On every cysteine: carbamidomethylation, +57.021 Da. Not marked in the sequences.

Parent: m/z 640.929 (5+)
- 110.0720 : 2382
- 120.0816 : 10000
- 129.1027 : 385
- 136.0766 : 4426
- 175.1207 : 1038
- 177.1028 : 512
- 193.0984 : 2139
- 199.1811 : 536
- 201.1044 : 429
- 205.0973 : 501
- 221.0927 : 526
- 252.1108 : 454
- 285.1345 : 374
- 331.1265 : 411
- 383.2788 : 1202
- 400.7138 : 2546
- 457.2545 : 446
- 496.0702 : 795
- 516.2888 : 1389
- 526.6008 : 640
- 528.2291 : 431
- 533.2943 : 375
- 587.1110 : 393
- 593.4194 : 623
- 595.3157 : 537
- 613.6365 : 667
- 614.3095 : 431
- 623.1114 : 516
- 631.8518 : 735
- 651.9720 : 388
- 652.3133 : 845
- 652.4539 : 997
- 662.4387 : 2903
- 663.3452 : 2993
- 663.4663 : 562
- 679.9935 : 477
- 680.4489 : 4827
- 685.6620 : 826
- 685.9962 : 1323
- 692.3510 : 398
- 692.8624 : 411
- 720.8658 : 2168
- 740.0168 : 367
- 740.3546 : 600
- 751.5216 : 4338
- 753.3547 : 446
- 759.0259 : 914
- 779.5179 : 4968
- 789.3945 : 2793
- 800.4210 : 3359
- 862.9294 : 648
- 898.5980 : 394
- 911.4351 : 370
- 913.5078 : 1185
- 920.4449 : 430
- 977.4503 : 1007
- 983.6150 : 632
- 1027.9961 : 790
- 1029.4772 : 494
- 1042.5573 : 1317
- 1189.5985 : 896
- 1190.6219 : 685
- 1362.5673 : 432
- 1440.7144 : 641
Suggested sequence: IIRPLSVFGYTDNFHGGHFEIHFNQVR [secure]
Chemical formula: C149H214N42O38; Theoretical neutral mass: 3199.6104 Da; Cleavages seen: 20 of 26; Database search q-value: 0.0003; From protein: Acyl-CoA dehydrogenase family member 11 (ACAD11, Q709F0); Protein's organism: Homo sapiens; Measured neutral mass: 3199.609 Da
Identified fragments: 110.0720: imm(H); 120.0816: imm(F); 136.0766: imm(Y); 175.1207: y1; 177.1028: int(FG-CO); 193.0984: int(GY-CO); 199.1811: a2; 205.0973: int(FG); 221.0927: int(GY); 252.1108: int(HGG); 285.1345: int(FH); 331.1265: int(TDN); 383.2788: b3; 400.7138: y6^2+; 457.2545: y7^2+; 516.2888: y4; 526.6008: y13^3+; 593.4194: b5; 595.3157: y9^2+; 613.6365: y15^3+; 651.9720: y16^3+; 652.4539: a6; 662.4387: b6-H2O; 663.3452: y5; 680.4489: b6; 685.6620: y17^3+; 685.9962: y17^3+ isotope; 692.3510: y11^2+; 720.8658: y12^2+; 740.0168: y18^3+; 740.3546: y18^3+ isotope; 751.5216: a7; 759.0259: y19^3+; 779.5179: b7; 789.3945: y13^2+; 800.4210: y6; 862.9294: y14^2+; 911.4351: y15-NH3^2+; 913.5078: y7; 977.4503: y16^2+; 983.6150: b9; 1027.9961: y17^2+; 1042.5573: y8; 1189.5985: y9; 1440.7144: y12

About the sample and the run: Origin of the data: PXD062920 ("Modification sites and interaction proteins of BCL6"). Sample source (organism): Homo sapiens. Recorded for this sample: material: BCL6 immunocomplex gel band; extract: BCL6 immunoprecipitation, in-gel trypsin digest; treatment: bait: BCL6. The digestion used trypsin. Setup: Orbitrap Fusion Lumos, HCD.